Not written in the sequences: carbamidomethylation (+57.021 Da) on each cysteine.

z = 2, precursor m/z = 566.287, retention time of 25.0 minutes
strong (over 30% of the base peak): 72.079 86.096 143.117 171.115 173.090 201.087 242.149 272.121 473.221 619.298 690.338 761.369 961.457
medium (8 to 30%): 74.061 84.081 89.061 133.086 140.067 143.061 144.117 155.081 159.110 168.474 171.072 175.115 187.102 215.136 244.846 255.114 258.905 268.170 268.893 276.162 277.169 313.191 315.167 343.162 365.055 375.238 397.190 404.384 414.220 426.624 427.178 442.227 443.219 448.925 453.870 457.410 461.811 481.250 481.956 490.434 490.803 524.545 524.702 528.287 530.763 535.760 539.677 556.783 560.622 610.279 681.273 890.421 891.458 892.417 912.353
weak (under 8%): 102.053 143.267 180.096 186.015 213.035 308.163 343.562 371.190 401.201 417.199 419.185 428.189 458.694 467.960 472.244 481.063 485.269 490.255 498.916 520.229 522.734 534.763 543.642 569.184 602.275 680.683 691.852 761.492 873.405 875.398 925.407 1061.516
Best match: AVAEAAEDVTR [very high, 99%]
Explained intensity: 38%
From protein: Polyadenylate-binding protein 2 (L484_000816, W9T2I8)
Precursor neutral mass: 1130.559 Da
Fragment assignments:
mz,ion
72.079,immonium V
102.053,immonium E
143.117,a2
171.115,b2
175.115,y1
242.149,b3
272.121,AEA internal
276.162,y2
343.162,AEAA internal
371.190,b4
375.238,y3
442.227,b5
472.244,y4-H2O
490.255,y4
530.763,y10++
602.275,y5-NH3
619.298,y5
690.338,y6
761.369,y7
873.405,y8-NH3
890.421,y8
961.457,y9

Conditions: Sample species: Morus alba. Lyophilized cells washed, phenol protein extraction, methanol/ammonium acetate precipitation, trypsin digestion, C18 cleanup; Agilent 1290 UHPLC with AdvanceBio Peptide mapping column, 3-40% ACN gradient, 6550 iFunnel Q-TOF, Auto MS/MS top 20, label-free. Sample details: material: suspension culture cells; extract: total protein, phenol extraction, tryptic digest. The digestion used trypsin. Fragment spectra were generated by CID and measured on 6550 iFunnel Q-TOF LC/MS.